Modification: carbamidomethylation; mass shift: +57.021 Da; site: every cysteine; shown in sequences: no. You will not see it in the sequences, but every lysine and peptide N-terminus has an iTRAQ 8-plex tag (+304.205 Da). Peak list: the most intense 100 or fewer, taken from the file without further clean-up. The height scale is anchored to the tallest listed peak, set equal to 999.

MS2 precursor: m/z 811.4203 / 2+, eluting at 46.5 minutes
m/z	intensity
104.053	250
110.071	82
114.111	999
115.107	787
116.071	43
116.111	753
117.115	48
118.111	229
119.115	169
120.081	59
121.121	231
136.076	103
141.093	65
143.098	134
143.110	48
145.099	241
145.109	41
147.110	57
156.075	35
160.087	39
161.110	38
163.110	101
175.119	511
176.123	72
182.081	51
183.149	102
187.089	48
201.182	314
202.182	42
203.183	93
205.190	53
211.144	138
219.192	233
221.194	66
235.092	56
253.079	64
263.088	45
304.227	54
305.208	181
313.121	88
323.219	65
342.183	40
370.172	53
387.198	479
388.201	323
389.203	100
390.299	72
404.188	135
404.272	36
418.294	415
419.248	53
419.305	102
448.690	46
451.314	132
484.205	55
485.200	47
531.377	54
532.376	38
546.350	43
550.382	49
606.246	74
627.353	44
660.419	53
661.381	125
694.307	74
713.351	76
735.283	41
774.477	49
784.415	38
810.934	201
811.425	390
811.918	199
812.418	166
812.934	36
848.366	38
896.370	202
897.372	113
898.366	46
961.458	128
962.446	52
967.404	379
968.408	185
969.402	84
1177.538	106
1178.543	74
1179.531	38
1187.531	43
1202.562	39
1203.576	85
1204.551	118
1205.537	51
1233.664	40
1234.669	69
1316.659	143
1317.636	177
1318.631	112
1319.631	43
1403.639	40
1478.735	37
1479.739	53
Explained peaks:
- 114.111: tag reporter
- 115.107: tag reporter
- 116.111: tag reporter
- 117.115: tag reporter
- 118.111: tag reporter
- 119.115: tag reporter
- 121.121: tag reporter
- 175.119: y1+
- 176.123: y1+ M+1
- 390.299: a1+
- 404.188: y3+
- 418.294: b1+
- 546.350: b2+
- 606.246: y5+
- 661.381: b3+
- 735.283: y6+
- 774.477: b4+
- 848.366: y7+
- 961.458: y8+
- 1187.531: y10-NH3+
- 1204.551: y10+
Candidates:
1. IQDLLESDNDR, firm, 99%
Modified residues: only the fixed ones; Monoisotopic mass: 1620.8262 Da; Precursor error: -0.1 ppm; Intensity explained: 39%; Cleavages seen: 8 of 10; Source protein: Dystonin (C7M84_001424, A0A423TTR8); Residues: 2632-2642; Protein's organism: Penaeus vannamei; Stretches of unproven order: S7-D8, N9-D10

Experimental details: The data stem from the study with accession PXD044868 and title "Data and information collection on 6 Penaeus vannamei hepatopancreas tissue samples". Source organism: Penaeus vannamei. Experimental condition: material: hepatopancreas; treatment: white spot syndrome virus infection; time: 12 h post infection. The proteins underwent trypsin digestion. Mass spectrometer used: Q Exactive HF.